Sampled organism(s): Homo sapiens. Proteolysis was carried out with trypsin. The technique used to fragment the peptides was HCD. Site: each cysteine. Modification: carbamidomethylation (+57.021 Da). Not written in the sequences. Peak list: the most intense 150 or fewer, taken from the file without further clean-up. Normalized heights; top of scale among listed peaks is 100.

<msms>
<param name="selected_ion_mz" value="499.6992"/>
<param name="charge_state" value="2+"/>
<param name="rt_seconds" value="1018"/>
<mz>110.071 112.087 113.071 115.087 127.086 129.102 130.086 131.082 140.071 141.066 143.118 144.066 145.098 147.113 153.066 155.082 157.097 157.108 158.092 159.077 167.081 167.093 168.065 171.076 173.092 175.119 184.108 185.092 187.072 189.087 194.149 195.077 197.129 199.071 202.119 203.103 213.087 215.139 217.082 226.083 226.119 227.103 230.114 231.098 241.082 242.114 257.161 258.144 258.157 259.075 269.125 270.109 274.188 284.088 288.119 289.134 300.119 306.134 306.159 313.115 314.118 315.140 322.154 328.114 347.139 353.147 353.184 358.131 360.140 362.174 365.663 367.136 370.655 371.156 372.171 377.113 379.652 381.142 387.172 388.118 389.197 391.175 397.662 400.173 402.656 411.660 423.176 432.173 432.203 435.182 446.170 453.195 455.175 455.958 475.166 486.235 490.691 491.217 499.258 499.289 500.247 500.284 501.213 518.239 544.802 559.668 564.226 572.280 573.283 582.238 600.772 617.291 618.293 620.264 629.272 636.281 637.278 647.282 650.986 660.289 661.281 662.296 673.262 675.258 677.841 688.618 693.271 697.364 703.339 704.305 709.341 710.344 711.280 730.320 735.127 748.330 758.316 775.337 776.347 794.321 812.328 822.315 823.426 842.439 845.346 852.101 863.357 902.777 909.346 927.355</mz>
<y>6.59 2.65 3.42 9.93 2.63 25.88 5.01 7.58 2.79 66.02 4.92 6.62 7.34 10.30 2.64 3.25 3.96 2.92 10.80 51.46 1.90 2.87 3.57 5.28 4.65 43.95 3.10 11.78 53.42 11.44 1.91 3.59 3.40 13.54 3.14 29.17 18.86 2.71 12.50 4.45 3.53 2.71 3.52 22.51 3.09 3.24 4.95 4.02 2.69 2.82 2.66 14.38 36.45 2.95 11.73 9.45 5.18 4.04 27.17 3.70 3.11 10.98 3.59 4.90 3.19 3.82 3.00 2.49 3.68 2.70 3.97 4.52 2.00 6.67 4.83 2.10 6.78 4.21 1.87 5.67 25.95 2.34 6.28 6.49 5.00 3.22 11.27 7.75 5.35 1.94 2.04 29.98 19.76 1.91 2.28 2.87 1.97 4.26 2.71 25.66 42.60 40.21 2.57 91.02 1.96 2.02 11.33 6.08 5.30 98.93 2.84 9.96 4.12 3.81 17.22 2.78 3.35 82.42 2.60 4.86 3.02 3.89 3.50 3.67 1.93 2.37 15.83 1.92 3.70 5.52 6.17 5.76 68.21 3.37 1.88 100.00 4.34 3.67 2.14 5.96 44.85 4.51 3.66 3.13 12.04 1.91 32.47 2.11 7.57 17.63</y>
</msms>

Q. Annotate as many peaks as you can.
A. 748.33 y6-CH4SO+, 582.24 y4+, 518.24 y4-CH4SO+, 647.28 y5-CH4SO+, 711.28 y5+, 187.07 b2+, 159.08 a2+, 812.33 y6+, 175.12 y1+, 863.36 y7-CH4SO+, 453.20 y3+, 306.16 y2+, 389.20 y3-CH4SO+, 455.18 y7-H2O++, 927.36 y7+, 693.27 y5-H2O+, 270.11 b3-H2O+, 288.12 b3+, 564.23 y4-H2O+, 158.09 y1-NH3+, 289.13 y2-NH3+, 909.35 y7-H2O+, 397.66 y6-H2O++, 794.32 y6-H2O+, 360.14 int. TEE, 347.14 y5-H2O++, 157.11 y1-H2O+, 112.09 immonium R-NH3, 475.17 int. DTEE, 490.69 prec-H2O++, 435.18 y3-H2O+

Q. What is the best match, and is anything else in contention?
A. ADTEEM[+15.9949]MR (probable, 95%) / ADTEEMM[+15.9949]R (unlikely, 5%)
Too few site-determining ions to place the modification firmly.

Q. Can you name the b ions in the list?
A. b2 and b3.

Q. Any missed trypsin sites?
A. Missed cleavages: none.

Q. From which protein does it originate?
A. Tyrosine-protein kinase ZAP-70 (ZAP70, P43403), residues 378 to 385.

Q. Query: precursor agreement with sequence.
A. Error -0.6 ppm vs. calculated m/z 499.6995.